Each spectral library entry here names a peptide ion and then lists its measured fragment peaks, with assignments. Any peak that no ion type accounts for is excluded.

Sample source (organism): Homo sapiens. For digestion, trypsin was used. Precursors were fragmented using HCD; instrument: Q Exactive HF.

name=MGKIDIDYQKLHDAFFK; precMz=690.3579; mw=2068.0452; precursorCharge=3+
• 147.113;489 y1
• 186.124;826 internal GK
• 201.123;217 internal ID-28
• 229.118;119 internal ID
• 294.180;421 y2
• 317.164;398 b3
• 412.236;172 b4-18
• 414.233;154 internal GKID
• 430.248;464 b4
• 441.248;114 y3
• 503.274;120 y8^2
• 512.284;385 y4
• 545.276;176 b5
• 627.310;235 y5
• 648.841;211 y10^2
• 706.362;199 y11^2
• 762.896;242 y12^2
• 764.373;483 y6
• 773.376;192 b7
• 811.900;164 y13-17^2
• 820.414;609 y13^2
• 820.915;759 y13^2+i
• 859.442;154 y7-18
• 876.950;564 y14^2
• 877.458;999 y7
• 888.438;125 b15^2
• 969.501;323 y16^2
• 1005.544;285 y8
Estimated probability: 99%